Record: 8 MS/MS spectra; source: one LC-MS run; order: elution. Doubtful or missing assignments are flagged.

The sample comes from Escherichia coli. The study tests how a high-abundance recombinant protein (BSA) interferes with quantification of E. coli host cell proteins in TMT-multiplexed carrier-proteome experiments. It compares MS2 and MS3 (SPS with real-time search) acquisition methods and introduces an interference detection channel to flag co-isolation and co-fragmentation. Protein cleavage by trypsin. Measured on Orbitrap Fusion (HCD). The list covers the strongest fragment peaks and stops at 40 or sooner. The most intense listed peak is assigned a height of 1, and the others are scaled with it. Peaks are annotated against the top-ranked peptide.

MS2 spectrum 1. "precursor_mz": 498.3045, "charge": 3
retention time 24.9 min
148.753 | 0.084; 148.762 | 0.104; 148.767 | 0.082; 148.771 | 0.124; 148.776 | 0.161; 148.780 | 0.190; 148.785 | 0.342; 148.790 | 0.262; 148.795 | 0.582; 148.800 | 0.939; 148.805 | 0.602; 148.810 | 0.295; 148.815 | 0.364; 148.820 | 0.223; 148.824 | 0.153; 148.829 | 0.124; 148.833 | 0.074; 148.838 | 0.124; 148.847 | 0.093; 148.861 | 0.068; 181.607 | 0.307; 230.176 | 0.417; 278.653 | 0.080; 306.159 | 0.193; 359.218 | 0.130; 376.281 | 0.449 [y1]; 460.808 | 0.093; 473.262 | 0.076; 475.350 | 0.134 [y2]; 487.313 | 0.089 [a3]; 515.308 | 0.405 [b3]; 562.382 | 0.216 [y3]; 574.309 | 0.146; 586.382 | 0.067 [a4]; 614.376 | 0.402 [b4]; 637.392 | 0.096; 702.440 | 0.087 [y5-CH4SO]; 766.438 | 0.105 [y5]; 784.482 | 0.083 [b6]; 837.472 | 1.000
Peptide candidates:
  [TMT6plex]-DGLVLGM[Oxidation]SVK[TMT6plex]: high
Elemental formula: C60[13C]8H119N13[15N]2O19S; Calculated monoisotopic mass: 1491.8736 Da; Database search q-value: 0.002; Precursor neutral mass: 1491.892 Da

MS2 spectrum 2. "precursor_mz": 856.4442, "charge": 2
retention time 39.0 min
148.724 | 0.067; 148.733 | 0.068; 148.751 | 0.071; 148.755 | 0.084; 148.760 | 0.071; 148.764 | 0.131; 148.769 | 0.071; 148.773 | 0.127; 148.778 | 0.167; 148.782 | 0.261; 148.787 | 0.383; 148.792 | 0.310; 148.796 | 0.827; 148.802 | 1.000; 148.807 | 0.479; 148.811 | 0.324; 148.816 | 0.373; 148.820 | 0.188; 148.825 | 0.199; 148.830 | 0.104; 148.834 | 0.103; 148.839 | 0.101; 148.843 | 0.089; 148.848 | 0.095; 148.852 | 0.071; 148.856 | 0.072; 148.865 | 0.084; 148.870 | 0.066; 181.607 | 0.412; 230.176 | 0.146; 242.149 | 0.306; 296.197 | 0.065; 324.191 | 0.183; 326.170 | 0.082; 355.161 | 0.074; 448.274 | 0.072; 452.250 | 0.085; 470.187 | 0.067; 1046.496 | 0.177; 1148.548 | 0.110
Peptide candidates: none found
Precursor neutral mass: 1710.874 Da

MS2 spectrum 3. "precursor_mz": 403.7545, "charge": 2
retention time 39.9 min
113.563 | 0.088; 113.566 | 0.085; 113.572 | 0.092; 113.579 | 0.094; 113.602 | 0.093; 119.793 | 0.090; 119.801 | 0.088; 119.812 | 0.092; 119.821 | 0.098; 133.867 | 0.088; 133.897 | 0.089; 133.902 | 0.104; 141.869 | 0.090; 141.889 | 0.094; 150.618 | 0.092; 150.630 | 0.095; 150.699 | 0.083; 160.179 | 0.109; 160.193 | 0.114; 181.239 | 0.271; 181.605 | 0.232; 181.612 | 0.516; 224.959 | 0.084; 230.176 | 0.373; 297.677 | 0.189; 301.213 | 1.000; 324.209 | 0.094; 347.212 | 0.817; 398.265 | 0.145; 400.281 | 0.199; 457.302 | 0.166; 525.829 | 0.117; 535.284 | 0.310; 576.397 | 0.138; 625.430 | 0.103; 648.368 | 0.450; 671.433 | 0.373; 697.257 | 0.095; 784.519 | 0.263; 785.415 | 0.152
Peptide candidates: unassigned
Precursor neutral mass: 805.494 Da

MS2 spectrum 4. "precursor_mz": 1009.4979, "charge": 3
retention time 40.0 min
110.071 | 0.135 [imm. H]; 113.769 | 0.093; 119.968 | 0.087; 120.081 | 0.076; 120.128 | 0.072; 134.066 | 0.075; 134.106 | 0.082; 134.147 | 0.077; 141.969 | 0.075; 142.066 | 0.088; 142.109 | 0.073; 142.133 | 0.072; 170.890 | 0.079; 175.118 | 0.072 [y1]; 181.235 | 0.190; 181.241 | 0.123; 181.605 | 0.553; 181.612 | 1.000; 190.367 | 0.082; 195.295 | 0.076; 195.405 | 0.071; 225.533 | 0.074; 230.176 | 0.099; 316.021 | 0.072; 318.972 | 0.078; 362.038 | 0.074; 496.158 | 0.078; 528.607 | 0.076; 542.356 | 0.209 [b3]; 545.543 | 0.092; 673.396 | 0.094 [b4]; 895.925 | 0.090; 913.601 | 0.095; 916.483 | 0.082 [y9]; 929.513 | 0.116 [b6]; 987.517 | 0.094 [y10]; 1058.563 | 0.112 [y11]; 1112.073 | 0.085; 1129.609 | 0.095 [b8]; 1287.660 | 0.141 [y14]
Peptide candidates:
  [TMT6plex]-LAQMQQLSHQDDDSAAAAALAAQTGER: fairly high
Elemental formula: C121[13C]4H205N38[15N]O46S; Calculated monoisotopic mass: 3025.4726 Da; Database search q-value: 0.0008; Precursor neutral mass: 3025.472 Da

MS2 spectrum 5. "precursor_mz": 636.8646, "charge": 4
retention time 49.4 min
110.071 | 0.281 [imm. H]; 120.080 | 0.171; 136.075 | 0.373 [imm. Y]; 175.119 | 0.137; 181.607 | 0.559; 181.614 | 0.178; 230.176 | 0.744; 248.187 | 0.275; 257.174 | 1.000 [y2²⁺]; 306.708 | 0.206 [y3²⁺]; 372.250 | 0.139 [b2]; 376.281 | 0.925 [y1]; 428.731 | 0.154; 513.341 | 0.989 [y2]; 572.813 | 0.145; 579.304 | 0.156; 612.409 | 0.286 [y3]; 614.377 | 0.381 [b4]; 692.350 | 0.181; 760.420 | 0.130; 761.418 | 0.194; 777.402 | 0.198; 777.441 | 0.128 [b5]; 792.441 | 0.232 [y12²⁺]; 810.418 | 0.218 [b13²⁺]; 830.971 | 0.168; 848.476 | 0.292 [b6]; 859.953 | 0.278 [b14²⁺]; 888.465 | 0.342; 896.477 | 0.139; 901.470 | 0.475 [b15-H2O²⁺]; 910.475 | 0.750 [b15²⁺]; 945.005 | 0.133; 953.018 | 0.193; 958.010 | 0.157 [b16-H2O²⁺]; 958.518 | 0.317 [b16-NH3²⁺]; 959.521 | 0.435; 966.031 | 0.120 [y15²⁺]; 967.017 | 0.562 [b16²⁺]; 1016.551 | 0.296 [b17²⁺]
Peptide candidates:
  [TMT6plex]-AAIEYAIANDRDSVTLVHK[TMT6plex]: high
Elemental formula: C107[13C]8H188N28[15N]2O34; Calculated monoisotopic mass: 2543.4113 Da; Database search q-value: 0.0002; Precursor neutral mass: 2543.429 Da

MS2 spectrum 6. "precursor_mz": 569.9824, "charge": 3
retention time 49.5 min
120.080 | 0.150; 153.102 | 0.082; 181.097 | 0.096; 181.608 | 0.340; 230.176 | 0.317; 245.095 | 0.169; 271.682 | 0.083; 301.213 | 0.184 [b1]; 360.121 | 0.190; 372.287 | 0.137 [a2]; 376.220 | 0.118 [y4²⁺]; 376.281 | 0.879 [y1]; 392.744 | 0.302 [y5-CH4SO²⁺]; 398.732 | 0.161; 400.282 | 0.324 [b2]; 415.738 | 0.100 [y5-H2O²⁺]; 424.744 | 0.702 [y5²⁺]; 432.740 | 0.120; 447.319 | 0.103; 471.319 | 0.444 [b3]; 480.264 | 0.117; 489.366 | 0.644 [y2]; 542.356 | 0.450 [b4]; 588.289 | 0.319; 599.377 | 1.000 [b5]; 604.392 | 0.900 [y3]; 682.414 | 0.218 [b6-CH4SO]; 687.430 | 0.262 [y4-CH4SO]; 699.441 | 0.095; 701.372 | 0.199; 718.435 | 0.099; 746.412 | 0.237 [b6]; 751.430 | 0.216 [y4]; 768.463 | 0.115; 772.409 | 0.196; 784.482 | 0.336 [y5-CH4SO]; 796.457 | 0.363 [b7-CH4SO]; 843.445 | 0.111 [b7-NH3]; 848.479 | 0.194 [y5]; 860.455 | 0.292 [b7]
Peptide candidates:
  [TMT6plex]-AVAAGM[Oxidation]NPM[Oxidation]DLK[TMT6plex]: high
Elemental formula: C67[13C]8H128N16[15N]2O22S2; Calculated monoisotopic mass: 1706.9101 Da; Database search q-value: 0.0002; Precursor neutral mass: 1706.925 Da

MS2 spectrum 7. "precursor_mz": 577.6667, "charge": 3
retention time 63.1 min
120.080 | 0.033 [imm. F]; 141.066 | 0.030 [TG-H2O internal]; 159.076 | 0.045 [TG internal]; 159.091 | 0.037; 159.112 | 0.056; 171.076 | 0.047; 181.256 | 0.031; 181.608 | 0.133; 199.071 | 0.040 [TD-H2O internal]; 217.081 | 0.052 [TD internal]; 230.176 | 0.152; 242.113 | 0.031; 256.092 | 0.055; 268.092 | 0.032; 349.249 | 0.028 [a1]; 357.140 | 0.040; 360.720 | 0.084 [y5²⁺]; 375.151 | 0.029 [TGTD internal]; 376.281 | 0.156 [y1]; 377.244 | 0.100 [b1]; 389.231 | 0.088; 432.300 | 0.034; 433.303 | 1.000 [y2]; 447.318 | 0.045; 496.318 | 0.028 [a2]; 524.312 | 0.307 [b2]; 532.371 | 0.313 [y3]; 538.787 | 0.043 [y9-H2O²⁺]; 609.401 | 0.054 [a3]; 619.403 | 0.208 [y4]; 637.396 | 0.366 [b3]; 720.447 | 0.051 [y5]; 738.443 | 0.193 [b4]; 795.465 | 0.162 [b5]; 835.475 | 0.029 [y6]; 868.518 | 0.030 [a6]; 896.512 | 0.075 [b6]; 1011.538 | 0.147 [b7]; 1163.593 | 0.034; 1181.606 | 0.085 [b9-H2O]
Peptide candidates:
  [TMT6plex]-FFITGTDTSVGK[TMT6plex]: high
Elemental formula: C74[13C]8H129N15[15N]2O23; Calculated monoisotopic mass: 1729.9656 Da; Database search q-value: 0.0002; Precursor neutral mass: 1729.978 Da

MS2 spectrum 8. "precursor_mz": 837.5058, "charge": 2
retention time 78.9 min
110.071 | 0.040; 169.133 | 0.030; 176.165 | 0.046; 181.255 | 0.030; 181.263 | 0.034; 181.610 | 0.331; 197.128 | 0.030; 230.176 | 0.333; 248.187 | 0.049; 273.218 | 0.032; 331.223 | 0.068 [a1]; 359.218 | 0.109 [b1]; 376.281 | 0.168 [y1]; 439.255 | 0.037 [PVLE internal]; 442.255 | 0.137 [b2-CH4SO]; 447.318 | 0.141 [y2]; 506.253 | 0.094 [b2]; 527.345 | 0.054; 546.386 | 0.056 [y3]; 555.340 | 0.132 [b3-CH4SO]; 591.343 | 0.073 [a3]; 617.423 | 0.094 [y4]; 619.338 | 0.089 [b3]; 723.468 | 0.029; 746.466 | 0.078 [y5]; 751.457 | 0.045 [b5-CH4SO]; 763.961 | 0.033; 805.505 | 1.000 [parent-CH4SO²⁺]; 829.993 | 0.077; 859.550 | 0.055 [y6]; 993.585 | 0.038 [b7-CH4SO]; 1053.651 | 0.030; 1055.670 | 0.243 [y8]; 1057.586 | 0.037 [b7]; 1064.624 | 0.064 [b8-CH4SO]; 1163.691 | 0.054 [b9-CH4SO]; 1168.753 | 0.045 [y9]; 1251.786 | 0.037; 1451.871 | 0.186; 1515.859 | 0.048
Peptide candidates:
  [TMT6plex]-EM[Oxidation]LPVLEAVAK[TMT6plex]: high
Elemental formula: C70[13C]8H134N14[15N]2O21S; Calculated monoisotopic mass: 1672.9839 Da; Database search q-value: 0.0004; Precursor neutral mass: 1672.997 Da